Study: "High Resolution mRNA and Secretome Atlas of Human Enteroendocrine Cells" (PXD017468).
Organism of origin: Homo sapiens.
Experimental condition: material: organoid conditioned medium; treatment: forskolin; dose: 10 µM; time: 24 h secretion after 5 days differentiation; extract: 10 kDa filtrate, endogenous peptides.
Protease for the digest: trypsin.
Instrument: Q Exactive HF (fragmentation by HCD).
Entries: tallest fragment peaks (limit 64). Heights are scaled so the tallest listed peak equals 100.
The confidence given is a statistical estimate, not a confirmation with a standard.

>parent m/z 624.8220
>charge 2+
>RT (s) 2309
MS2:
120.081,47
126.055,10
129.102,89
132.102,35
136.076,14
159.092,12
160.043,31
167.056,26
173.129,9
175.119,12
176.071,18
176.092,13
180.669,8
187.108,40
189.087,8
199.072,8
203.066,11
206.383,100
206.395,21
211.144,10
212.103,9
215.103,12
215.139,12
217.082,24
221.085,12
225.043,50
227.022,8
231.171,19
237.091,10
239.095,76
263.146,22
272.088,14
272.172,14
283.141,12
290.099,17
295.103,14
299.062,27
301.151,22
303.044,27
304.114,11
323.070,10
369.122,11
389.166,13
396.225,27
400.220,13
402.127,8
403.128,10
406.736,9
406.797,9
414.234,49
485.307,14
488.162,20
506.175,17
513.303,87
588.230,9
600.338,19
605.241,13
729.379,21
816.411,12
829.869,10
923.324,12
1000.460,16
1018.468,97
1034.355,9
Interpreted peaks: 132.102 (y1) | 231.171 (y2) | 301.151 (b3) | 414.234 (b4) | 513.303 (b5) | 600.338 (b6) | 729.379 (b7) | 816.411 (b8) | 1018.468 (b10) | 283.141 (b3-18) | 396.225 (b4-18) | 1000.460 (b10-18) | 485.307 (a5) | 272.088 (internal SSD-18) | 290.099 (internal SSD) | 304.114 (internal SES) | 389.166 (internal SSDV)
Possible identities: {"DGKLVSESSDVL": 0.99}
Mods: none
Calculated mass: 1247.6245 Da
Mass error: +3.9 ppm
Intensity explained: 33%
Protein's organism: Homo sapiens
Measured neutral mass: 1247.629 Da
Specificity: one end was not made by the enzyme
Residues the ladder does not order: D1-K3, S9-D10